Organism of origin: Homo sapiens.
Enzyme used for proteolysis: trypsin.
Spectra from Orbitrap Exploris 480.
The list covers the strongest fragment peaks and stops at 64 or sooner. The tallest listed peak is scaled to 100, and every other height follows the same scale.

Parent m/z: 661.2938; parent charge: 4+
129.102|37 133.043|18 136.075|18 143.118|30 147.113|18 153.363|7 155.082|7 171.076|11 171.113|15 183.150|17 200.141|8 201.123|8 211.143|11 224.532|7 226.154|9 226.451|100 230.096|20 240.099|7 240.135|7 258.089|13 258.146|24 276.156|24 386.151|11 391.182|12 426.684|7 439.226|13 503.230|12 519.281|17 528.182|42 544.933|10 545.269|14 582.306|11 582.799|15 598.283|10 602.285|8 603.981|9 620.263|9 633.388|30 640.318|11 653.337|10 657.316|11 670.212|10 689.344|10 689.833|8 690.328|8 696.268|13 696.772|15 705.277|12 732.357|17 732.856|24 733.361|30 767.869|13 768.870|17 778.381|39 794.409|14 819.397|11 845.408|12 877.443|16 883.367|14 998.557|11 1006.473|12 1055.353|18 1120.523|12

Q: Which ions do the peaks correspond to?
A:
147.113  y1 +K
276.156  y2 +E
391.182  y3 +D
519.281  y4 +K
778.381  y6 +C(cam)V
877.443  y7 +V
439.226  y7(2+)
1006.473  y8 +E
1120.523  y9 +N
689.344  y12(2+) +GSL
794.409  y14(2+) +PI
258.089  b2 +PC(cam)
386.151  b3 +Q
1055.353  b8
528.182  b8(2+)
705.277  b12(2+)
883.367  b15(2+) +LNE
129.102  y1-H2O
258.146  y2-H2O
696.268  b12-H2O(2+)
696.772  b12-NH3(2+)
230.096  a2
503.230  internal C(cam)VKD
670.212  internal PC(cam)HC(cam)D
133.043  C(cam) immonium

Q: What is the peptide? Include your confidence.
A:
- PC(cam)QPC(cam)HC(cam)DPIGSLNEVC(cam)VKDEK (99%)

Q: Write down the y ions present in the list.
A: y1, y2, y3, y4, y6, y7, y8, y9, y12 and y14.

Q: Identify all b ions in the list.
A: b2, b3, b8, b12 and b15.